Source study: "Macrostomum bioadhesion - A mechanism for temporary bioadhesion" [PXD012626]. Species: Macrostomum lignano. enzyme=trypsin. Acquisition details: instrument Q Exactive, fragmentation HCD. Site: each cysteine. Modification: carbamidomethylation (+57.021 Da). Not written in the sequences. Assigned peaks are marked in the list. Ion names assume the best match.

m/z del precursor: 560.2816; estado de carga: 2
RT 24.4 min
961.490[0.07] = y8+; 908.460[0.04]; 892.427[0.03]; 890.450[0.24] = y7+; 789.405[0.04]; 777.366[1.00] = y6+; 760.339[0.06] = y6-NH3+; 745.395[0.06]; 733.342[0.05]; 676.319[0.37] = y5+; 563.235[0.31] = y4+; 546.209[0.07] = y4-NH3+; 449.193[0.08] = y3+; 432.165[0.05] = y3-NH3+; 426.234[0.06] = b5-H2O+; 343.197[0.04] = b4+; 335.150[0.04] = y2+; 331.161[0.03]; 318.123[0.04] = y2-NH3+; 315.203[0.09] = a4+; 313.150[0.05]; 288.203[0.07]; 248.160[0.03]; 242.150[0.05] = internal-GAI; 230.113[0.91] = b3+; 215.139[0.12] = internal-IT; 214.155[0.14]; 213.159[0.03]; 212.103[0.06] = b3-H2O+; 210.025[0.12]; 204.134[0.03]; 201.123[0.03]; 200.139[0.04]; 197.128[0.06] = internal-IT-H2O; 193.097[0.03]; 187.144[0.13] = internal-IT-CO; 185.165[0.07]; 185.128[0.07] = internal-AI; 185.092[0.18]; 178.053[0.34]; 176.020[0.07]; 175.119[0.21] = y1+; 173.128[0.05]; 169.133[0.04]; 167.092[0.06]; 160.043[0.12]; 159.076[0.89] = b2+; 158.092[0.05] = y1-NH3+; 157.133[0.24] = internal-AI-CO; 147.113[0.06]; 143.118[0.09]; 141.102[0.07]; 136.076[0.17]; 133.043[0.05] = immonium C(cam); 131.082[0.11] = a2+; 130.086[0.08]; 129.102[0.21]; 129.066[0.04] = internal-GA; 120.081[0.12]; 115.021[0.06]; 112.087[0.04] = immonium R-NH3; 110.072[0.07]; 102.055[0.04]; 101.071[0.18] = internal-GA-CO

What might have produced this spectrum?
TGAITLNNCR
Reliability: near certain
Other candidates: none